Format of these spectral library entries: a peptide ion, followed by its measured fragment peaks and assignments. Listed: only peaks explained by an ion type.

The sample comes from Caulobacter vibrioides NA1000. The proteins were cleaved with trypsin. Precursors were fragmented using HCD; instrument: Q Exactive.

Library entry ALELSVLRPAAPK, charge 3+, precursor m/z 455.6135
129.1023 : 22.0 = y(1)-H2O
147.1130 : 8.2 = y(1)
157.1335 : 100.0 = a(2)
185.1285 : 30.6 = b(2)
187.1079 : 6.1 = internal SV
215.1389 : 30.5 = internal LE-CO
226.1556 : 11.8 = y(2)-H2O
243.1333 : 12.3 = internal LE
244.1652 : 57.0 = y(2)
469.7924 : 13.4 = y(9) 2+
483.2918 : 6.0 = y(5)
526.3326 : 22.0 = y(10) 2+
581.8503 : 10.7 = y(11)-H2O 2+
590.8557 : 27.8 = y(11) 2+
752.4760 : 8.9 = y(7)
Probability correct: 99%

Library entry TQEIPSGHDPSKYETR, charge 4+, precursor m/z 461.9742
136.0760 : 27.4 = imm(Y)
175.1195 : 45.0 = y(1)
230.1139 : 41.0 = b(2)
276.1670 : 50.8 = y(2)
310.1140 : 21.3 = internal GHD
359.1564 : 18.4 = b(3)
405.2095 : 17.5 = y(3)
440.7302 : 97.1 = y(7) 2+
458.5529 : 88.2 = y(12) 3+
494.1992 : 83.8 = internal PSGHD
568.2734 : 51.5 = y(4)
595.2826 : 23.2 = y(10) 2+
638.8004 : 50.6 = y(11) 2+
687.3237 : 100.0 = y(12) 2+
783.4011 : 19.0 = y(6)
880.4535 : 71.7 = y(7)
995.4805 : 17.2 = y(8)
Probability correct: 99%

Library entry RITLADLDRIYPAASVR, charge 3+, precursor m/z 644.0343
136.0757 : 12.7 = imm(Y)
175.1182 : 25.3 = y(1)
516.8005 : 50.5 = y(9) 2+
527.8005 : 8.6 = b(9) 2+
528.3004 : 9.4 = b(9) 2+ iso1
600.3451 : 30.5 = y(6)
630.8540 : 100.0 = y(11) 2+
638.3588 : 50.5 = p-NH3 3+
653.3584 : 8.7 = b(6)-NH3
665.8727 : 8.1 = b(11) 2+
670.3852 : 74.0 = b(6)
828.9530 : 9.5 = b(15) 2+
829.4552 : 12.8 = b(15) 2+ iso1
876.4881 : 10.6 = y(8)
878.4860 : 11.2 = b(16) 2+
878.9870 : 14.4 = y(16)-NH3 2+
887.4960 : 13.4 = y(16) 2+
898.4956 : 29.2 = b(8)
Probability correct: 99%

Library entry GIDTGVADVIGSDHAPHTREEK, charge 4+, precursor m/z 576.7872
171.1124 : 41.1 = b(2)
189.0865 : 20.8 = internal DT-CO
199.0708 : 14.5 = internal DT-H2O
217.0813 : 19.2 = internal DT
256.0920 : 43.3 = internal DTG-H2O
258.1440 : 14.1 = a(3)
274.1023 : 23.8 = internal DTG
286.1389 : 34.4 = b(3)
373.1707 : 15.1 = internal DTGV
387.1863 : 10.0 = b(4)
444.2066 : 10.7 = b(5)
552.7796 : 26.0 = y(9) 2+
673.3143 : 14.4 = y(12)-H2O 2+
682.3188 : 87.3 = y(12) 2+
738.8607 : 70.3 = y(13) 2+
788.3956 : 34.8 = y(14) 2+
845.9078 : 47.0 = y(15) 2+
872.4216 : 13.2 = b(18) 2+
881.4276 : 100.0 = y(16) 2+
896.4554 : 68.6 = y(7)
930.9674 : 9.8 = y(17) 2+
959.4711 : 28.4 = y(18) 2+
967.4918 : 17.2 = y(8)
1104.5532 : 14.3 = y(9)
Probability correct: 99%